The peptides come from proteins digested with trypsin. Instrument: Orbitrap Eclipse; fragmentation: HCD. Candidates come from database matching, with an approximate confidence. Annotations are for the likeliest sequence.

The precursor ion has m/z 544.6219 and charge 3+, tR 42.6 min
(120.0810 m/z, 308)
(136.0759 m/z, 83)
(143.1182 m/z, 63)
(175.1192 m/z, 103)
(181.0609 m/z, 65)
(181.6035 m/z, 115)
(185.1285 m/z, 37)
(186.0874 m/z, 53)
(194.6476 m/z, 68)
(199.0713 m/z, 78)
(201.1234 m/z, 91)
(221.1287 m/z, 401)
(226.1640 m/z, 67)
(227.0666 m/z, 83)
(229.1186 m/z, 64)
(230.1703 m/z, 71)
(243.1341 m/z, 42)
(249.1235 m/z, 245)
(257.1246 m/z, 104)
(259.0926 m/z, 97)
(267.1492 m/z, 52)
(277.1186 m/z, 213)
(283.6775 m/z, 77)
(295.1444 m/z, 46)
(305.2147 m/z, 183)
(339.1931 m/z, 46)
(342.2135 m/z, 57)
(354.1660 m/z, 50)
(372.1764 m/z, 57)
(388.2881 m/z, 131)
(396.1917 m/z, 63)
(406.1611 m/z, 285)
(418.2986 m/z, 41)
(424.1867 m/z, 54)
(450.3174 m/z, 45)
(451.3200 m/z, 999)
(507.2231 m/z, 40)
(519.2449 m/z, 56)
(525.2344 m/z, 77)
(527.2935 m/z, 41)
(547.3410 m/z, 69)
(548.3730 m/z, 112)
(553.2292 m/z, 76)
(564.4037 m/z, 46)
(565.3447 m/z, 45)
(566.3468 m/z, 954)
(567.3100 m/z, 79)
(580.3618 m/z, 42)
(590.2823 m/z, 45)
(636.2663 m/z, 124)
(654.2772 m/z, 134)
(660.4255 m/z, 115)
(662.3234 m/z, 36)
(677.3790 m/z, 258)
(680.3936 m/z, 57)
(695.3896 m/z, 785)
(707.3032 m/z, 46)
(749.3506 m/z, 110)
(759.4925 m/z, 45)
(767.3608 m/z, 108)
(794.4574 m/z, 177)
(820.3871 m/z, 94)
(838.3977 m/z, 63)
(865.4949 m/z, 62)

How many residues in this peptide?
Number of residues: 11.

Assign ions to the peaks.
imm(F) at 120.0810, int(LA) at 185.1285, int(VE-CO) at 201.1234, a2 at 221.1287, y1 2+ at 226.1640, int(VE) at 229.1186, int(EL) at 243.1341, b2 at 249.1235, int(EE) at 259.0926, int(FF-CO) at 267.1492, int(FE) at 277.1186, y2 2+ at 283.6775, int(FF) at 295.1444, whole tag at 305.2147, y3-H2O 2+ at 339.1931, int(EEL-H2O) at 354.1660, int(EEL) at 372.1764, b3 at 396.1917, int(FEE) at 406.1611, int(FFE) at 424.1867, y1 at 451.3200, b4-H2O at 507.2231, int(FEEL) at 519.2449, b4 at 525.2344, int(FFEE) at 553.2292, y2 at 566.3468, b5-H2O at 636.2663, b5 at 654.2772, y3-H2O at 677.3790, y3 at 695.3896, b6-H2O at 749.3506, b6 at 767.3608, y4 at 794.4574, b7-H2O at 820.3871, b7 at 838.3977, y5 at 865.4949

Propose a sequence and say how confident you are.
{"TFFEELAVEDK[+304.2071]": "firm, 99%"}

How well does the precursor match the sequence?
The calculated m/z comes out at 544.6211, for an error of +1.5 ppm.

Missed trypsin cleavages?
There are none.

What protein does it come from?
ATP-binding cassette sub-family F member 1 (Abcf1, Q6P542), residues 40 to 50.

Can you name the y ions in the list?
y1, y2, y3, y4 and y5.